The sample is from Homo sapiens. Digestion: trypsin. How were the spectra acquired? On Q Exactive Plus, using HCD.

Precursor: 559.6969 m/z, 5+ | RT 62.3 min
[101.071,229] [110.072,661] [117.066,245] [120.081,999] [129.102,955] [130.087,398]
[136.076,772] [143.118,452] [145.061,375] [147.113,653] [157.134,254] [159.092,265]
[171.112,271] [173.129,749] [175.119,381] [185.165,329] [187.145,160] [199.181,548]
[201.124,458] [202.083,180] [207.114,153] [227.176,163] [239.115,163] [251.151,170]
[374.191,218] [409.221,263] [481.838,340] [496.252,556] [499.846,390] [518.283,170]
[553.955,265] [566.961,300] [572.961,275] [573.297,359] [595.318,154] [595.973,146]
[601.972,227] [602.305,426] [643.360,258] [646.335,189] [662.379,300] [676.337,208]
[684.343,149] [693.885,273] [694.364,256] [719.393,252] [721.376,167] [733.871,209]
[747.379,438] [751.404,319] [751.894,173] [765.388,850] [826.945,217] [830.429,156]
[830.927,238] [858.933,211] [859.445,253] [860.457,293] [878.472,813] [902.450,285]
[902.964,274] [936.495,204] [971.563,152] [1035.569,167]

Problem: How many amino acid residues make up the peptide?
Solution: Length: 26 residues.

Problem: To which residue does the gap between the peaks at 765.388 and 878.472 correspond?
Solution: Subtraction gives 113.084, which matches the residue mass of leucine or isoleucine (L/I) (113.084).

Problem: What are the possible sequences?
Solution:
#1 TVAHSPTALISGGTDTHLVFRPLM(ox)EK (prob. 99%)

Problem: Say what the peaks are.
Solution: 110.072 is H immonium, 117.066 is int. SG-CO, 120.081 is F immonium, 129.102 is y1-H2O, 130.087 is y1-NH3, 143.118 is int. VA-CO, 145.061 is int. SG, 147.113 is y1, 171.112 is int. VA, 173.129 is a2, 199.181 is int. LI-CO, 201.124 is b2, 202.083 is int. SGG, 227.176 is int. LI, 239.115 is int. TH, 251.151 is int. HL, 374.191 is b8-H2O++, 409.221 is b4, 496.252 is b5, 518.283 is y8++, 553.955 is y14+++, 572.961 is y15+++, 573.297 is y15+++ M+1, 601.972 is y16+++, 602.305 is y16+++ M+1, 643.360 is y10++, 676.337 is b7-H2O, 693.885 is y11++, 694.364 is b7, 719.393 is y12-CH4SO++, 721.376 is b21+++, 747.379 is b8-H2O, 751.404 is y12++, 765.388 is b8, 826.945 is y15-CH4SO++, 830.429 is y14++, 830.927 is y14++ M+1, 858.933 is y15++, 860.457 is b9-H2O, 878.472 is b9, 902.450 is y16++, 936.495 is y7, 971.563 is y8-CH4SO, 1035.569 is y8

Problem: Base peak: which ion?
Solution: The peak at m/z 120.081 is F immonium: the immonium ion of phenylalanine.

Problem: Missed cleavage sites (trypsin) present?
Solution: None present.

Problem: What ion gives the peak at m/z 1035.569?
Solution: m/z 1035.569 is identified as y8, representing the last 8 residues (VFRPLMEK), charge 1+.